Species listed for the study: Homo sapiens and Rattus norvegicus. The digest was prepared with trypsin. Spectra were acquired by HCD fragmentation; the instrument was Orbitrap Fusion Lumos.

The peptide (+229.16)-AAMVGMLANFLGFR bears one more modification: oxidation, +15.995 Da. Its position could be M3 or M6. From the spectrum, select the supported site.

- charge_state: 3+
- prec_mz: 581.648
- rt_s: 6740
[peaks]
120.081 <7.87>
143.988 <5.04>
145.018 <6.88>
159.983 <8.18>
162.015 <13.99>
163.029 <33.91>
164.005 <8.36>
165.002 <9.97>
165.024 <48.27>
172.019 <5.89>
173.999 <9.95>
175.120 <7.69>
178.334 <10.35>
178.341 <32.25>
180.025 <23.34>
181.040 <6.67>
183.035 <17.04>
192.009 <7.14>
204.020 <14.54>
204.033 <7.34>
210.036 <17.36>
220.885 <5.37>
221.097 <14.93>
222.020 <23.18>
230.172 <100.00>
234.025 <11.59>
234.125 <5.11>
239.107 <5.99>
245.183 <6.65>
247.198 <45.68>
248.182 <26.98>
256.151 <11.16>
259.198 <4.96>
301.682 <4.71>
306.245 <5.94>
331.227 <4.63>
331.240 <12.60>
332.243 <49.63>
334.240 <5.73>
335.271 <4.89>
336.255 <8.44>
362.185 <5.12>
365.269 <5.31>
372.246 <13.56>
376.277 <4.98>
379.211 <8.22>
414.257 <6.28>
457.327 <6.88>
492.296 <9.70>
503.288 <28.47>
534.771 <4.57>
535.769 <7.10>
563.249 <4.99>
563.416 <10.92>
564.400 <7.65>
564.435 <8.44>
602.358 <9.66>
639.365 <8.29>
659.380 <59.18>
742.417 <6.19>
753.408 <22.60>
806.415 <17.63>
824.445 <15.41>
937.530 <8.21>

b3 at 503.288, b4 at 602.358 and b5 at 659.380 will fit M6 but will not fit M3. M6 is the modified position, so the peptide reads (+229.16)-AAMVGM(+15.99)LANFLGFR.

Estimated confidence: very strong, 99%
Interpreted peaks: intact tag (230.172), b5 (659.380), b3 (503.288), y6 (753.408), b6 (806.415), y7 (824.445), b2 (372.246), y4 (492.296), b4 (602.358), y5 (639.365), y3 (379.211), y8 (937.530), immonium F (120.081), y1 (175.120), b6-CH4SO (742.417), y3-NH3 (362.185)